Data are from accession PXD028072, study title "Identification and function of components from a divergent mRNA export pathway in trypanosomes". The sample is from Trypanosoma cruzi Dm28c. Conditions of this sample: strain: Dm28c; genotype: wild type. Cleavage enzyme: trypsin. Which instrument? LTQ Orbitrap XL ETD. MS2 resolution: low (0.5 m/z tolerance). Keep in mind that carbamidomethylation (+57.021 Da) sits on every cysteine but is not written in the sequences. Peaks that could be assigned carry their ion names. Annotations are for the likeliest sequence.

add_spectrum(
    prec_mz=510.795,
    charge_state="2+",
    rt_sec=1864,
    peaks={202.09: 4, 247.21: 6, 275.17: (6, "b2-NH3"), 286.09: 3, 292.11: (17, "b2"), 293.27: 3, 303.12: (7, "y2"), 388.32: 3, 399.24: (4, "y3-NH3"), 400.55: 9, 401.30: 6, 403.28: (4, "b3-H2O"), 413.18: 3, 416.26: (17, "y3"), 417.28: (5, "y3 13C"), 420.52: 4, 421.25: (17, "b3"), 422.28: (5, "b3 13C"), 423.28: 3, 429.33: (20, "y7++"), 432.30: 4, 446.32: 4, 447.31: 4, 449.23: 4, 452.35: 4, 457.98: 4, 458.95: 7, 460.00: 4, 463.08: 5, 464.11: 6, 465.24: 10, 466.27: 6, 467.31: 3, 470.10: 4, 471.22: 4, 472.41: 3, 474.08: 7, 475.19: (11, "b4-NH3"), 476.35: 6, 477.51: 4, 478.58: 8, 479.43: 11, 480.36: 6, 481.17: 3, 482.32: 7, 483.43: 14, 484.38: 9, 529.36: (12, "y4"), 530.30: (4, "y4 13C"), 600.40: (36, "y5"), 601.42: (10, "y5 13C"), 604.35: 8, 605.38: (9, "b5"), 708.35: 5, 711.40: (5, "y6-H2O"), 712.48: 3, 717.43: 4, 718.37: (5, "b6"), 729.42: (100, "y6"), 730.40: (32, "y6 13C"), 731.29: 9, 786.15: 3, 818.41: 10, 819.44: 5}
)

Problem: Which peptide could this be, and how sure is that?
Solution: YKEALLQR
Confidence: 0.99

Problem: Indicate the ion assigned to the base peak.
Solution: The peak at m/z 729.42 is the ion y6, which here means the last 6 residues (EALLQR), charge 1+.

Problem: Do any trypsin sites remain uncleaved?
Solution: Count: 1. Location: after K2.

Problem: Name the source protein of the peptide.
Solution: Uncharacterized protein (TCDM_06828, V5AVS0), residues 254 to 261.

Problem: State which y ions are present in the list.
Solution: y2, y3, y4, y5, y6 and y7.